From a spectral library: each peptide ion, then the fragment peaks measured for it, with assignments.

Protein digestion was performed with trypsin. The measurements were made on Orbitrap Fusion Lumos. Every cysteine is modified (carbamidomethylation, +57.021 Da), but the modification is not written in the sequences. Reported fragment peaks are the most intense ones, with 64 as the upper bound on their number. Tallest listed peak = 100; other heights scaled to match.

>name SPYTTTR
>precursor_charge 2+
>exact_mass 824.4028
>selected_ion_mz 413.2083
"mz","Relative","ion"
"555.262","100",""
"369.198","76",""
"725.368","73",""
"641.324","37","y5"
"484.225","30",""
"478.261","27","y4"
"175.119","26","y1"
"157.097","22","a2"
"143.118","18",""
"668.347","15",""
"110.071","13",""
"136.076","11","imm(Y)"
"321.177","10",""
"129.102","10",""
"648.302","8",""
"233.128","7",""
"712.299","7",""
"377.214","7","y3"
"147.112","6",""
"169.133","6",""
"185.091","6","b2"
"369.692","6","y6^2"
"538.238","5",""
"234.146","5",""
"171.112","5",""
"270.181","5",""
"217.136","5",""
"537.253","5",""
"708.346","5",""
"130.086","4",""
"720.369","4","y6-18"
"581.259","4",""
"804.407","4",""
"517.261","4",""
"352.173","4",""
"707.358","4",""
"157.134","4",""
"623.315","4","y5-18"
"668.352","3",""
"195.088","3",""
"592.324","3",""
"738.376","3","y6"
"237.125","3",""
"312.178","3",""
"580.283","3",""
"402.173","3",""
"348.163","3",""
"158.090","3","y1-17"
"452.215","3",""
"467.201","3",""
"476.233","2",""
"170.093","2",""
"259.139","2","y2-17"
"185.128","2",""
"491.282","2",""
"499.246","2",""
"261.123","2",""
"353.151","2",""
"772.321","2",""
"614.256","2",""
"381.152","2",""
"295.151","2",""
"216.133","2",""
"754.315","2",""
How sure: confident, 98%

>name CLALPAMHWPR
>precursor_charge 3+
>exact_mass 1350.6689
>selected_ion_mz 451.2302
"mz","Relative","ion"
"894.438","100","b8"
"246.126","43","a2"
"595.308","28","y4"
"797.386","25","y6"
"726.349","23","y5"
"458.250","19",""
"157.133","14","internal LA-28"
"272.171","11","y2"
"133.043","10","a1"
"169.097","9","internal PA"
"345.158","8","b3"
"229.100","7",""
"274.121","6","b2"
"141.102","6","internal PA-28"
"110.071","6","imm(H)"
"185.128","5","internal LA"
"161.037","5",""
"155.118","5",""
"175.118","4","y1"
"623.272","4","internal PAMHW"
"1007.523","4","y8"
"201.105","4",""
"437.195","4","internal PAMH"
"440.227","3","b4-18"
"300.137","3","internal PAM"
"116.016","2",""
"228.116","2",""
"144.011","2",""
"324.145","2","internal HW"
"104.052","2","imm(M)"
"183.112","2",""
"269.106","2","internal MH"
"409.205","1",""
"296.151","1","internal HW-28"
"282.180","1","internal ALP"
"257.093","1",""
"368.139","1",""
"799.380","1",""
"102.000","1",""
"877.409","1","y7-17"
How sure: confident, 99%

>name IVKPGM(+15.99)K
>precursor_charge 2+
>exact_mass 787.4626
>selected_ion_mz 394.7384
"mz","Relative","ion"
"129.102","100","y1-18"
"147.112","95","y1"
"221.128","95",""
"401.177","68",""
"384.222","55","y4-64"
"130.086","55","y1-17"
"448.220","48","y4"
"185.165","46","a2"
"576.317","36","y5"
"512.319","35","y5-64"
"615.307","33",""
"294.179","28",""
"643.303","25",""
"514.260","24",""
"102.054","15",""
"611.388","12","y6-64"
"249.124","12",""
"258.145","11",""
"675.381","9","y6"
"110.071","9",""
"294.147","8","y2"
"494.303","8",""
"384.157","8",""
"661.317","7",""
"287.173","7","y3-64"
"120.081","6",""
"167.093","6",""
"754.176","6",""
"430.209","6","y4-18"
"351.167","6","y3"
"240.134","6",""
"316.942","6",""
"479.234","5",""
"286.151","5",""
"262.136","5",""
"228.170","5",""
"175.117","5",""
"213.160","5","b2"
"267.105","4",""
"177.315","4",""
"155.081","4",""
"181.546","4",""
"149.462","4",""
"124.363","4",""
"155.667","4",""
"112.087","4",""
How sure: confident, 99%